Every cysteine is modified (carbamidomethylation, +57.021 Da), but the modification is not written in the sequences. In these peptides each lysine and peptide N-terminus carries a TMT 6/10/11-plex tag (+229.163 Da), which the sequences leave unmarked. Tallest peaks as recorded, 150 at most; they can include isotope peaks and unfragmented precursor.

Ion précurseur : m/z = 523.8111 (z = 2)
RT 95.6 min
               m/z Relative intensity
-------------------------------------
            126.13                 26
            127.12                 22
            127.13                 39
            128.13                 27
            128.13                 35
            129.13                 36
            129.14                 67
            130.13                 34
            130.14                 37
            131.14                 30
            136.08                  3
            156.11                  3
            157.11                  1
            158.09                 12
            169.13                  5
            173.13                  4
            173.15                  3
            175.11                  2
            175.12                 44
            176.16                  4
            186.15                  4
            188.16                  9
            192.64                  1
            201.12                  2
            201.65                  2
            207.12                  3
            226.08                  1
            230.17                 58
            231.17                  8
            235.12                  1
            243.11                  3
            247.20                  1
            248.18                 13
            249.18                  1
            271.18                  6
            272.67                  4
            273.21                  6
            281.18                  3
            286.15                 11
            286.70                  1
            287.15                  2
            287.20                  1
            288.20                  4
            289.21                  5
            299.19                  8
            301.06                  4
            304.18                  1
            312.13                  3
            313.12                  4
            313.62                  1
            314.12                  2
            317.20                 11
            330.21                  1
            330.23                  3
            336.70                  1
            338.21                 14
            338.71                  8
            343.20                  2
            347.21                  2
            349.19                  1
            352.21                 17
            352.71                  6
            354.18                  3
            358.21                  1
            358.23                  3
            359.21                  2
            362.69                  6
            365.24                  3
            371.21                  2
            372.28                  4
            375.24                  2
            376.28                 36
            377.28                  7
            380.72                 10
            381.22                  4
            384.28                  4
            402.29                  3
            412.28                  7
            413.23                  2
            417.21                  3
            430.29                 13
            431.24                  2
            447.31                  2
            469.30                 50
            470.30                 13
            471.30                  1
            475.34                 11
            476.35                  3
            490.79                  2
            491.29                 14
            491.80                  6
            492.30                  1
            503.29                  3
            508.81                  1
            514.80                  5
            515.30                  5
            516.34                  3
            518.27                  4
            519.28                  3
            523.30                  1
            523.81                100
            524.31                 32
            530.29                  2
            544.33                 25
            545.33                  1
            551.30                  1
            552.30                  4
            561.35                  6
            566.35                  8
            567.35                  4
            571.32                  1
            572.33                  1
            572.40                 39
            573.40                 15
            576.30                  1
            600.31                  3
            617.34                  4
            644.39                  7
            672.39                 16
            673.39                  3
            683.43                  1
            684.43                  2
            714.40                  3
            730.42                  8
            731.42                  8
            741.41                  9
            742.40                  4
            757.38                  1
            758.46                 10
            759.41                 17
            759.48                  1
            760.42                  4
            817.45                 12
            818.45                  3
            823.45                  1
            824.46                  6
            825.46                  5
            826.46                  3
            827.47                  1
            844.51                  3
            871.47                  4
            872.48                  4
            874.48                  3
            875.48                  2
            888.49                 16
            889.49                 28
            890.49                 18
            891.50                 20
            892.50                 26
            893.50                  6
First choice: SLNQSLR
Conf.: 0.90
Also possible: SLNQSIR (confidence 0.05)
Molecular formula: C41[13C]4H80N13[15N]O14
Theoretical neutral mass: 1045.6083 Da
Stretches of unproven order: none
Labelled peaks, assuming the first: 126.13 tag reporter | 127.12 tag reporter | 127.13 tag reporter | 128.13 tag reporter | 128.13 tag reporter | 129.13 tag reporter | 129.14 tag reporter | 130.13 tag reporter | 130.14 tag reporter | 131.14 tag reporter | 157.11 y(1)-H2O+ | 158.09 y(1)-NH3+ | 175.12 y(1)+ | 230.17 intact tag | 231.17 intact tag isotope | 271.18 y(2)-NH3+ | 288.20 y(2)+ | 289.21 a(1)+ | 317.20 b(1)+ | 358.21 y(3)-NH3+ | 375.24 y(3)+ | 402.29 a(2)+ | 412.28 b(2)-H2O+ | 430.29 b(2)+ | 503.29 y(4)+ | 514.80 precursor-H2O++ | 515.30 precursor-H2O++ isotope | 516.34 a(3)+ | 523.81 precursor++ | 524.31 precursor++ isotope | 544.33 b(3)+ | 545.33 b(3)+ isotope | 600.31 y(5)-NH3+ | 617.34 y(5)+ | 644.39 a(4)+ | 672.39 b(4)+ | 673.39 b(4)+ isotope | 730.42 y(6)+ | 731.42 a(5)+ | 741.41 b(5)-H2O+ | 742.40 b(5)-NH3+ | 759.41 b(5)+ | 760.42 b(5)+ isotope

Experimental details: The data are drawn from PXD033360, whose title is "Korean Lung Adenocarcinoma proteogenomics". This sample is of Homo sapiens origin. Cryo-pulverized tissue lysed in 8 M urea, reduced, alkylated, LysC/trypsin digested, TMT 10-plex labelled, high-pH reversed-phase fractionated (24 fractions), nanoLC C18 50 cm, 180 min gradient, Q Exactive DDA HCD. Sample details: material: lung tissue; clinical group: never-smoker lung adenocarcinoma without EGFR or ALK alteration; extract: tryptic peptides, high-pH reversed-phase fraction, global proteome; fraction: 19. Proteins were cut into peptides with trypsin. Instrument used: Q Exactive. Fragmentation used: HCD.